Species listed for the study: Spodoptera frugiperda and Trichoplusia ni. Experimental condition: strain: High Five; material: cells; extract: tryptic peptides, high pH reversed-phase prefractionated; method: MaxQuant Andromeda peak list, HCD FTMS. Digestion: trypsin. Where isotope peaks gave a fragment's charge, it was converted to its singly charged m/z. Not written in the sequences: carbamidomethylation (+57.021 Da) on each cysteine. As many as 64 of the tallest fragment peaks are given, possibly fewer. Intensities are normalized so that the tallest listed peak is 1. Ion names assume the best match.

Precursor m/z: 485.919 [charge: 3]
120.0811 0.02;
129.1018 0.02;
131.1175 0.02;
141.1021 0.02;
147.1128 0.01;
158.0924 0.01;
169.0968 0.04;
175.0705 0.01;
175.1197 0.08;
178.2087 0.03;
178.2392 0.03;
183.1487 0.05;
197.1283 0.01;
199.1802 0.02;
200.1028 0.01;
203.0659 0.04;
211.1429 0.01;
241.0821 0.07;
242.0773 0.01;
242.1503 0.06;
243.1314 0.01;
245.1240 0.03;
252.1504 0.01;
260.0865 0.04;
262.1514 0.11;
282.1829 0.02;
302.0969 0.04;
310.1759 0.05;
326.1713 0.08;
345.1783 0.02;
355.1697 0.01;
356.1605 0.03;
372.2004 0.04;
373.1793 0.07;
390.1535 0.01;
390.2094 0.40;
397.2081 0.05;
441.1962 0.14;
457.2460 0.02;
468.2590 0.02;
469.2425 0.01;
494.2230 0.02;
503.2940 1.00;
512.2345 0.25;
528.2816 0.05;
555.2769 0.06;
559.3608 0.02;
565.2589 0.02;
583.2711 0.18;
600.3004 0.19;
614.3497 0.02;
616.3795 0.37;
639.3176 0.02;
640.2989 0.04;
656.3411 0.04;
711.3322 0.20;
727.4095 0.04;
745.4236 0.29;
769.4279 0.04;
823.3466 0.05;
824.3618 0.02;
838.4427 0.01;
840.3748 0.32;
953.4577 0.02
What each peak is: 503.29 = y4, 390.21 = y3, 616.38 = y5, 840.37 = b8, 745.42 = y6, 512.23 = b5, 711.33 = b7, 583.27 = b6, 441.20 = internal PIDD, 262.15 = y2, 326.17 = internal PID, 175.12 = y1, 373.18 = y3-NH3, 555.28 = a6, 242.15 = internal LQ, 397.21 = b4, 823.35 = b8-NH3, 183.15 = internal PI-CO, 727.41 = y6-H2O, 169.10 = b2, 372.20 = y3-H2O, 302.10 = internal DDA, 640.30 = internal PIDDAQ, 245.12 = y2-NH3, 565.26 = b6-H2O, 141.10 = a2, 494.22 = b5-H2O, 282.18 = b3, 953.46 = b9, 211.14 = internal PI, 200.10 = internal AQ, 252.15 = y4++, 158.09 = y1-NH3
Potential peptides:
#1 APIDDAQEILQSR - near certain
Molecular formula: C61H102N18O23; Monoisotopic mass: 1454.7365 Da; Share of listed intensity explained: 82%; Cleavages seen: 11 of 12; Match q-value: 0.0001; Source protein: Protein transport protein SEC23 (LOC113504818, A0A7E5WS01); Protein positions: 687-699; Species: Trichoplusia ni; Order not fixed by the main ion series: A1-P2